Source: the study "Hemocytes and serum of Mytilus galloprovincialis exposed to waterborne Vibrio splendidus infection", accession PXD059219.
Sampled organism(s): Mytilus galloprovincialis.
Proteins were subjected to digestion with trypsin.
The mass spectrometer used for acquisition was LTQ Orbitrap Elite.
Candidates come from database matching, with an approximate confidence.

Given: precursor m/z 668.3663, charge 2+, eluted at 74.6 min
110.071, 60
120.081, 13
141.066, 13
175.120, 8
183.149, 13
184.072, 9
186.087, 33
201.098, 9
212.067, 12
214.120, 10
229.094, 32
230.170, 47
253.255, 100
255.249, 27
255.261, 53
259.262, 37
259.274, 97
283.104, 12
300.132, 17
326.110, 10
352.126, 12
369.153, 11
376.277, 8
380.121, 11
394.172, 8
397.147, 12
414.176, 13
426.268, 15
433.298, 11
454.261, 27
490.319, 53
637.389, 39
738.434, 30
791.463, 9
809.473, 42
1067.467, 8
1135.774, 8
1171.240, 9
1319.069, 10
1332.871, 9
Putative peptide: ANNNIATFGGK(+229.16) 0.99
Modifications: a TMT 6/10/11-plex tag on K11 | Error: +2.6 ppm | Intensity explained: 35% | Measured neutral mass: 1334.718 Da
Peaks accounted for:
m/z 376.277: y1 +K(+229.16)
m/z 433.298: y2 +G
m/z 490.319: y3 +G
m/z 637.389: y4 +F
m/z 738.434: y5 +T
m/z 809.473: y6 +A
m/z 186.087: b2 +AN
m/z 300.132: b3 +N
m/z 414.176: b4 +N
m/z 791.463: y6-H2O
m/z 283.104: b3-NH3
m/z 397.147: b4-NH3
m/z 120.081: imm F
m/z 230.170: tag ion